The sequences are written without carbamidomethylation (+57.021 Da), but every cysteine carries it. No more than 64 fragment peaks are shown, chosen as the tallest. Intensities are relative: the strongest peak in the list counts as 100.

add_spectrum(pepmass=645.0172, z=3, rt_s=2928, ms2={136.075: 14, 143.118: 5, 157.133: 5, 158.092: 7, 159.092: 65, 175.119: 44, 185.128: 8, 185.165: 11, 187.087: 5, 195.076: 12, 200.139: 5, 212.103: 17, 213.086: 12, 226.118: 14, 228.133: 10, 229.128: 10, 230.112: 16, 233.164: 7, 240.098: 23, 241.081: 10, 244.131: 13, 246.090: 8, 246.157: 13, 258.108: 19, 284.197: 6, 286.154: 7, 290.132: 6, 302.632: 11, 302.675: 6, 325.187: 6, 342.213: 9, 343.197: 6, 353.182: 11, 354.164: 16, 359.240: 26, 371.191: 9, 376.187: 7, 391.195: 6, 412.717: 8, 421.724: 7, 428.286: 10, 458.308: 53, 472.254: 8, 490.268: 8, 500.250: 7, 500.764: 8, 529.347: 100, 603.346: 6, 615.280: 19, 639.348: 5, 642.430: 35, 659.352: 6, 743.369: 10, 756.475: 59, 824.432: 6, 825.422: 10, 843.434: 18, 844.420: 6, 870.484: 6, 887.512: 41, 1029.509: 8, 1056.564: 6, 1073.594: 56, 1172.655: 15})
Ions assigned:
175.12  y1+
246.16  y2+
359.24  y3+
458.31  y4+
529.35  y5+
642.43  y6+
756.48  y7+
887.51  y8+
1073.59  y9+
1172.66  y10+
258.11  b2+
371.19  b3+
158.09  y1-NH3+
229.13  y2-NH3+
342.21  y3-NH3+
870.48  y8-NH3+
1056.56  y9-NH3+
240.10  b2-H2O+
241.08  b2-NH3+
353.18  b3-H2O+
354.16  b3-NH3+
500.25  b4-H2O+
615.28  b5-H2O+
743.37  b6-H2O+
843.43  b7-NH3+
421.72  b7-H2O++
1029.51  b8-NH3+
230.11  a2+
343.20  a3+
639.35  prec-NH3+++
157.13  LA-CO internal
185.13  LA internal
200.14  NL-CO internal
228.13  NL internal
244.13  DK internal
246.09  MN internal
284.20  LAV internal
286.15  VW internal
376.19  LFD internal
391.20  FDK internal
490.27  FDKV internal
159.09  imm. W
Rank 1: QELFDKVWMNLAVLAR, high, 99%
Formula: C89H141N23O23S | Calculated monoisotopic mass: 1932.0291 Da | Intensity explained: 81% | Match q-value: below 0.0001 | Protein: Calcium-transporting ATPase (EmuJ_001191500, A0A068XUQ1) | Protein positions: 729-744 | Residues whose order the peaks leave open: Q1-E2, F4-K6

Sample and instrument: organism=Echinococcus multilocularis. Vesicle tissue lysed in 8 M urea, reduced, alkylated, short SDS-PAGE, lane cut into five slices, in-gel trypsin digestion; nanoLC C18 40-min gradient on Q Exactive, data-dependent top-10 label-free acquisition. Enzymatic digestion was performed using trypsin. Fragmentation was carried out by HCD.